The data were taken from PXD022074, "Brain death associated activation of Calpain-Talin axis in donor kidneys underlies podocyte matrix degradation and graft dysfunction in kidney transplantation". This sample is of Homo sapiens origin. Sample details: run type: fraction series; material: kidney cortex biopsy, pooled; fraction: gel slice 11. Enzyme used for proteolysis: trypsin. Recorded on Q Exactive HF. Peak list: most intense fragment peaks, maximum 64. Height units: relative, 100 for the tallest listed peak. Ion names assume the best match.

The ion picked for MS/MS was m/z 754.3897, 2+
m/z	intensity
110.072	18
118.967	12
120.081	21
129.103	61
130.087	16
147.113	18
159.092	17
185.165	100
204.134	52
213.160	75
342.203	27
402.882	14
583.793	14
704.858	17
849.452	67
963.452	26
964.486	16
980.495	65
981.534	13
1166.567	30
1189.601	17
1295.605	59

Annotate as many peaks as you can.
y1 at 147.113 | y2 at 204.134 | y7 at 849.452 | y8 at 980.495 | y9 at 1166.567 | y9++ at 583.793 | y10 at 1295.605 | y11++ at 704.858 | b2 at 213.160 | b3 at 342.203 | b9 at 1189.601 | y1-H2O at 129.103 | y1-NH3 at 130.087 | a2 at 185.165 | imm. F at 120.081 | imm. W at 159.092

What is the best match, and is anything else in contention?
VLEWMFNRIDGK (prob. 0.99)

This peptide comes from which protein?
Phosphoenolpyruvate carboxykinase, cytosolic [GTP] (PCK1, P35558), residues 536 to 547.

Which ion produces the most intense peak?
At m/z 185.165: a2, corresponding to the first 2 residues (VL), charge 1+, minus CO.

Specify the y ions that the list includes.
y1, y2, y7, y8, y9, y10 and y11.